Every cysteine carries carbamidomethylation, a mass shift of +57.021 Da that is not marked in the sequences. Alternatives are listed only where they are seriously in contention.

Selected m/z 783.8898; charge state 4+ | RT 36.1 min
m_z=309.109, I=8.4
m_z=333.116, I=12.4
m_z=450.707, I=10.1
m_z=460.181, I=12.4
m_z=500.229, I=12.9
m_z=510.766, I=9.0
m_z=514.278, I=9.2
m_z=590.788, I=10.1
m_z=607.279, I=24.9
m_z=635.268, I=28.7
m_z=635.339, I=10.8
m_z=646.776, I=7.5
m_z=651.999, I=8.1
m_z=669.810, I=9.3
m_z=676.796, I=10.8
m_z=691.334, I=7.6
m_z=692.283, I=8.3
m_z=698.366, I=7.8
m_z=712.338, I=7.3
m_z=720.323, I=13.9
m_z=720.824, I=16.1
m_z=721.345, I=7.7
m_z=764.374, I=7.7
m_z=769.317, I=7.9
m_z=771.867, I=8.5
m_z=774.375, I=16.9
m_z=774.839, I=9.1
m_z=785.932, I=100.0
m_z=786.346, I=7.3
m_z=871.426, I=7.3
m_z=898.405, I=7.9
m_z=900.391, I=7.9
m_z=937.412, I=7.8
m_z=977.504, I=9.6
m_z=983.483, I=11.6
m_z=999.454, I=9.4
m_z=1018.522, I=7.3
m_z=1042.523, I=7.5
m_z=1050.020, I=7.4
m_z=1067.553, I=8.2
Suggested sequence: ALSDHHIYLEGTLLKPNMVTPGHACTQK picked at isotope +1
Conf.: very low, 20%
Next best: ALSDHHIYLEGTLLKPN[Deamidated]MVTPGHACTQK (very low, 5%)
Measured neutral mass: 3131.530 Da (M+1 peak)
Matched peaks, taking the likeliest candidate:
| m/z | ion |
|---|---|
| 607.279 | y5 |
| 898.405 | y8 |
| 999.454 | y9 |
| 500.229 | y9++ |
| 720.824 | y13++ |
| 774.375 | b7 |

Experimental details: Experimental condition: organism: Macaca fascicularis; material: sperm. For digestion, trypsin was used. Instrument used: timsTOF Pro.